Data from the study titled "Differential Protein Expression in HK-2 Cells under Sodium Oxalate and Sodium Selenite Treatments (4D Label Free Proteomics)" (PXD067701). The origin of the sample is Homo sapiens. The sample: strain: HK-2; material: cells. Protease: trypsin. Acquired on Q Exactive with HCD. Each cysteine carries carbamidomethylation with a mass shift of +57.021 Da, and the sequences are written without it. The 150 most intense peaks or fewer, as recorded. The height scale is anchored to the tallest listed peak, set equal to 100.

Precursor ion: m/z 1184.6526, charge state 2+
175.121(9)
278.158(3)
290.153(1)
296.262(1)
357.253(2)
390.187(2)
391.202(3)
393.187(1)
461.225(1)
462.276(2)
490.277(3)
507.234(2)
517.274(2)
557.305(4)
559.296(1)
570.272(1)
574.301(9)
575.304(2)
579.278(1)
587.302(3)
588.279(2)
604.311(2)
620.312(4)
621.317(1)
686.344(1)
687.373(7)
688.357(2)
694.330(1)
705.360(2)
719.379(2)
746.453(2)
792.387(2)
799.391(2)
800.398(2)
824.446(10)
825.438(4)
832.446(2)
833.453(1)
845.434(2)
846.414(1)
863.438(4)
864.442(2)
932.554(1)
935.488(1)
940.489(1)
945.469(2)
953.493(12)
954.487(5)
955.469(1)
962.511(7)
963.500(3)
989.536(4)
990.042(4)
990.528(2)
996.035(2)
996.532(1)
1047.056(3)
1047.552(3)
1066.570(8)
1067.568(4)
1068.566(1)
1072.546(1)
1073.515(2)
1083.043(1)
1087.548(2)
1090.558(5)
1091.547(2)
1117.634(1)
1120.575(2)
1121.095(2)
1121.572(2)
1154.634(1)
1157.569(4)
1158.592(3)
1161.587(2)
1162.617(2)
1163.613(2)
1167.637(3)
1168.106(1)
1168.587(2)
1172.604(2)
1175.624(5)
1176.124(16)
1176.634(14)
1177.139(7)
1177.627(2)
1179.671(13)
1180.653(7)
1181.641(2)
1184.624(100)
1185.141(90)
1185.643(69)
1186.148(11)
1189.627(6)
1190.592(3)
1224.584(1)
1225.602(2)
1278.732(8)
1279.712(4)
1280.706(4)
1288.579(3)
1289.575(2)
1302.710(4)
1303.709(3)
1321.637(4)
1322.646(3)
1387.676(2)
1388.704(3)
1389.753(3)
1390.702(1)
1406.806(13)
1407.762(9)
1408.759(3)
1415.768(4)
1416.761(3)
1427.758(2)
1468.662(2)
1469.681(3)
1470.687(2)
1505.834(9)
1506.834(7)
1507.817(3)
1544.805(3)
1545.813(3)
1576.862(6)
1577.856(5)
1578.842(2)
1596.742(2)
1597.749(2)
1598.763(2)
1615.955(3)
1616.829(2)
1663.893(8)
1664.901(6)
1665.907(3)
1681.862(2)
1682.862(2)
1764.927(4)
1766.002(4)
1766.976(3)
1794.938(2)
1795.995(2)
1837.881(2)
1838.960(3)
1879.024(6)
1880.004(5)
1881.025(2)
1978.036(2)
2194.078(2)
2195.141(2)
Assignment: KFDVNTSAVQVLIEHIGNLDR, probability 0.99
Mods: none
Molecular formula: C104H170N30O33
Calculated monoisotopic mass: 2367.2547 Da
Precursor mass error: +15.2 ppm
Intensity explained: 39%
Source protein: Clathrin heavy chain 1 (CLTC, Q00610)
Taxon: Homo sapiens
Precursor neutral mass: 2367.291 Da
Peaks accounted for: 175.121 y1, 517.274 y4, 574.301 y5, 687.373 y6, 824.446 y7, 953.493 y8, 1066.570 y9, 1179.671 y10, 1278.732 y11, 1406.806 y12, 1505.834 y13, 1576.862 y14, 1663.893 y15, 832.446 y15 2+, 1764.927 y16, 1879.024 y17, 1978.036 y18, 989.536 y18 2+, 1047.056 y19 2+, 1120.575 y20 2+, 391.202 b3, 490.277 b4, 604.311 b5, 705.360 b6, 792.387 b7, 863.438 b8, 962.511 b9, 1090.558 b10, 1189.627 b11, 1302.710 b12, 1415.768 b13, 1544.805 b14, 1681.862 b15, 935.488 y8-H2O, 1162.617 y10-NH3, 1389.753 y12-NH3, 845.434 b8-H2O, 846.414 b8-NH3, 945.469 b9-NH3, 1072.546 b10-H2O, 1073.515 b10-NH3, 1172.604 b11-NH3, 462.276 a4, 1175.624 precursor-H2O 2+, 1176.124 precursor-NH3 2+, 575.304 y5 13C, 864.442 b8 13C, 990.042 y18 2+ 13C, 1047.552 y19 2+ 13C, 1067.568 y9 13C, 1068.566 y9 13C2, 1163.613 y10-NH3 13C, 1176.634 precursor-NH3 2+ 13C, 1177.139 precursor-NH3 2+ 13C2, 1303.709 b12 13C, 1416.761 b13 13C, 1506.834 y13 13C, 1545.813 b14 13C, 1577.856 y14 13C, 1664.901 y15 13C, 1665.907 y15 13C2, 1682.862 b15 13C